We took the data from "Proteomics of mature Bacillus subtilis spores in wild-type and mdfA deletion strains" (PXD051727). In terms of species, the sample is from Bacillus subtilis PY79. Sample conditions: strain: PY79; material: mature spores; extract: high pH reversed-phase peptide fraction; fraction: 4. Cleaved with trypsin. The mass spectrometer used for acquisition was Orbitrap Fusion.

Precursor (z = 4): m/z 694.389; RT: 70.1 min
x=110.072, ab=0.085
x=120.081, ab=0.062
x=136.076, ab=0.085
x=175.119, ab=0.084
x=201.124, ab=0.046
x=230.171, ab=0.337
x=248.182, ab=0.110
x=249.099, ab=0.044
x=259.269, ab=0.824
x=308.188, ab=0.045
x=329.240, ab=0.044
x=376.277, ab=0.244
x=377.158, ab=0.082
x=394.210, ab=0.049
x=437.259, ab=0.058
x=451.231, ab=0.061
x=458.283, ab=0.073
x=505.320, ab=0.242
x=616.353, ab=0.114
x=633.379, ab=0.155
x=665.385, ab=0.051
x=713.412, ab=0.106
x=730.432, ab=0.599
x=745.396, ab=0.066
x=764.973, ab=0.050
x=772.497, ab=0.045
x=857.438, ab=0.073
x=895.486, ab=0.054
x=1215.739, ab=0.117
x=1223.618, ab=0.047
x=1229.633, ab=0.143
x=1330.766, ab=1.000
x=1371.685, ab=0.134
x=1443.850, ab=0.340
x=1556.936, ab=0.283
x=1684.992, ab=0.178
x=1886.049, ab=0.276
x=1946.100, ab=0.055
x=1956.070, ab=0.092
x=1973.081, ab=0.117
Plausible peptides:
1. [TMT6plex]-VEGTELK[TMT6plex]DILQSDSAPQEK[TMT6plex] (secure)
Intensity explained: 60%; Bonds covered: 13 of 18; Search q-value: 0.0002
Fragment assignments:
x=110.072, ab=0.085, ann=unknown
x=120.081, ab=0.062, ann=unknown
x=136.076, ab=0.085, ann=unknown
x=175.119, ab=0.084, ann=unknown
x=201.124, ab=0.046, ann=unknown
x=230.171, ab=0.337, ann=intact tag
x=248.182, ab=0.110, ann=unknown
x=249.099, ab=0.044, ann=unknown
x=259.269, ab=0.824, ann=unknown
x=308.188, ab=0.045, ann=y3-H2O 2+
x=329.240, ab=0.044, ann=b1
x=376.277, ab=0.244, ann=y1
x=377.158, ab=0.082, ann=unknown
x=394.210, ab=0.049, ann=unknown
x=437.259, ab=0.058, ann=unknown
x=451.231, ab=0.061, ann=unknown
x=458.283, ab=0.073, ann=b2
x=505.320, ab=0.242, ann=y2
x=616.353, ab=0.114, ann=b4
x=633.379, ab=0.155, ann=y3
x=665.385, ab=0.051, ann=unknown
x=713.412, ab=0.106, ann=y4-NH3
x=730.432, ab=0.599, ann=y4
x=745.396, ab=0.066, ann=b5
x=764.973, ab=0.050, ann=unknown
x=772.497, ab=0.045, ann=unknown
x=857.438, ab=0.073, ann=unknown
x=895.486, ab=0.054, ann=unknown
x=1215.739, ab=0.117, ann=b7
x=1223.618, ab=0.047, ann=unknown
x=1229.633, ab=0.143, ann=unknown
x=1330.766, ab=1.000, ann=b8
x=1371.685, ab=0.134, ann=unknown
x=1443.850, ab=0.340, ann=b9
x=1556.936, ab=0.283, ann=b10
x=1684.992, ab=0.178, ann=b11
x=1886.049, ab=0.276, ann=unknown
x=1946.100, ab=0.055, ann=unknown
x=1956.070, ab=0.092, ann=b14-H2O
x=1973.081, ab=0.117, ann=unknown